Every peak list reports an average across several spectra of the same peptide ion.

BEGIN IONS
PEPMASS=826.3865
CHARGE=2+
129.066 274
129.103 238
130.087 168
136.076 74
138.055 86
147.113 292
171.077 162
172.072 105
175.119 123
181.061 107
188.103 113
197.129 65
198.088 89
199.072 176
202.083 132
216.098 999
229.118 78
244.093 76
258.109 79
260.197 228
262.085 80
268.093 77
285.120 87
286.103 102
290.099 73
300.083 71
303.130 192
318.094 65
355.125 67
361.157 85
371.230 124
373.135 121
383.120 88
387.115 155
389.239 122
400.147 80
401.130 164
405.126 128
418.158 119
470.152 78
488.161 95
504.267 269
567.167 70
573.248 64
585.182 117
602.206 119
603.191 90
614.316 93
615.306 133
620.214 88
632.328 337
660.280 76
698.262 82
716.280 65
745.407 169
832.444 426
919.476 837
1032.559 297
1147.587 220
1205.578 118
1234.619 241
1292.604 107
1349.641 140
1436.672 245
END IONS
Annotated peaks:
| m/z | ion |
|---|---|
| 129.103 | y1-H2O |
| 130.087 | y1-NH3 |
| 147.113 | y1 |
| 188.103 | a2 |
| 198.088 | b2-H2O |
| 199.072 | b2-NH3 |
| 202.083 | internal NS |
| 216.098 | b2 |
| 229.118 | internal DL |
| 244.093 | internal QD |
| 260.197 | y2 |
| 285.120 | b3-H2O |
| 286.103 | b3-NH3 |
| 290.099 | internal SDS |
| 300.083 | internal DSD-H2O |
| 303.130 | b3 |
| 318.094 | internal DSD |
| 355.125 | internal QDE-H2O |
| 371.230 | y3-H2O |
| 373.135 | internal QDE |
| 389.239 | y3 |
| 400.147 | b4-H2O |
| 401.130 | b4-NH3 |
| 405.126 | internal SDSD |
| 418.158 | b4 |
| 488.161 | b5-NH3 |
| 504.267 | y4 |
| 602.206 | b6-H2O |
| 603.191 | b6-NH3 |
| 614.316 | y5-H2O |
| 615.306 | y5-NH3 |
| 620.214 | b6 |
| 632.328 | y5 |
| 716.280 | b7-NH3 |
| 745.407 | y6 |
| 832.444 | y7 |
| 919.476 | y8 |
| 1032.559 | y9 |
| 1147.587 | y10 |
| 1234.619 | y11 |
| 1349.641 | y12 |
| 1436.672 | y13 |
Ranking:
#1 TNSDSDLSSIQDEIK, 0.99
Mods: none; Monoisotopic mass: 1650.7584 Da; Explained intensity: 78%; Backbone bonds with an ion: 13 of 14

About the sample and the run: In terms of species, the sample is from Escherichia coli. Fragmentation method: HCD.